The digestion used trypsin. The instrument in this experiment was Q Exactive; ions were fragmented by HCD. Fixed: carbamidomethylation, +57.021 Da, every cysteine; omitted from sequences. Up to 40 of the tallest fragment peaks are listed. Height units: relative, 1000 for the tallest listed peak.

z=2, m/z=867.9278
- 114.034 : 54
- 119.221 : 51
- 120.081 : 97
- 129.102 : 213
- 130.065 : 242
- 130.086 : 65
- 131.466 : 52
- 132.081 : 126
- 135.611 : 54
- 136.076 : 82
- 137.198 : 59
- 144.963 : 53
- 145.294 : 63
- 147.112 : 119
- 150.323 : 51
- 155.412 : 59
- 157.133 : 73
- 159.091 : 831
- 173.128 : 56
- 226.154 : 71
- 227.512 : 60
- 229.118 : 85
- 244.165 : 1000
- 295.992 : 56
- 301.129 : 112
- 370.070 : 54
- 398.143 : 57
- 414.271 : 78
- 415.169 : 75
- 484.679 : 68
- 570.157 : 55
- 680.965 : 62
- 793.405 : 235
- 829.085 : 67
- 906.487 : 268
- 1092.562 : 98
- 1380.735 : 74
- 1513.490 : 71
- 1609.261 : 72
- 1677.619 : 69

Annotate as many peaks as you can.
ion	m/z
y1+ +K	147.112
y2+ +P	244.165
y4+ +GI	414.271
y7+ +YDT	793.405
y8+ +L	906.487
y9+ +W	1092.562
b2+ +ID	229.118
y1-H2O+	129.102
y1-NH3+	130.086
y2-H2O+	226.154
int(WN)	301.129
int(WNN)	415.169
immonium Y	136.076
immonium W	159.091

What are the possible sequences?
IDWNNWLYDTGIPK
Est. probability: 99%

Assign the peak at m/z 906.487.
The peak at m/z 906.487 is the ion y8+, which here means the last 8 residues (LYDTGIPK), charge 1+.

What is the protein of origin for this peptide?
Bm13802 (bma-ltah-1.2, A0A0H5S576), residues 435 to 448; it is shared, with other genes numbering 1.

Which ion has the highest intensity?
At m/z 244.165: y2+, corresponding to the last 2 residues (PK), charge 1+.